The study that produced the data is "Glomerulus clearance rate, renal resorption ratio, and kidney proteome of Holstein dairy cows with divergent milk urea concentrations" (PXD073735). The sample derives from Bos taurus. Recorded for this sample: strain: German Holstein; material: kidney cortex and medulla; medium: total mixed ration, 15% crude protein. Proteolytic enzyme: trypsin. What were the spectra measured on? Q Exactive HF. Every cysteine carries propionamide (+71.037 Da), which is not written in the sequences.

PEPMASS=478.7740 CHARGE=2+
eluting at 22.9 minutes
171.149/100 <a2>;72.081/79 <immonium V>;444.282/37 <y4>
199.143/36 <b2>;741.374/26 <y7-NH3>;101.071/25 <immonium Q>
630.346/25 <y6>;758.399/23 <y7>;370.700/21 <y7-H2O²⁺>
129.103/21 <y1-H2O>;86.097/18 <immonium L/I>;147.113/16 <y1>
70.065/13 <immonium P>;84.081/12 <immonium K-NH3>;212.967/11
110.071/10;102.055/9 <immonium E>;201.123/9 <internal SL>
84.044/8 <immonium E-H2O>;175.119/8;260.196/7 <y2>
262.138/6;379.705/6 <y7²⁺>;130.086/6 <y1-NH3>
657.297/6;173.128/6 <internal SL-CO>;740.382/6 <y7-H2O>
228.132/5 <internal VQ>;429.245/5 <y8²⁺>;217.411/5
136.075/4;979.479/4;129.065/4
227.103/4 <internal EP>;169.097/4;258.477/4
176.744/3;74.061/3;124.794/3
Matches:
1) VVQGEPSLK (near certain, 99%)
Mods: none | Molecular formula: C42H73N11O14 | Mass error: -0.4 ppm | Explained intensity: 87% | Bonds covered: 6 of 8 | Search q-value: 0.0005 | Species: Bos taurus | Precursor neutral mass: 955.533 Da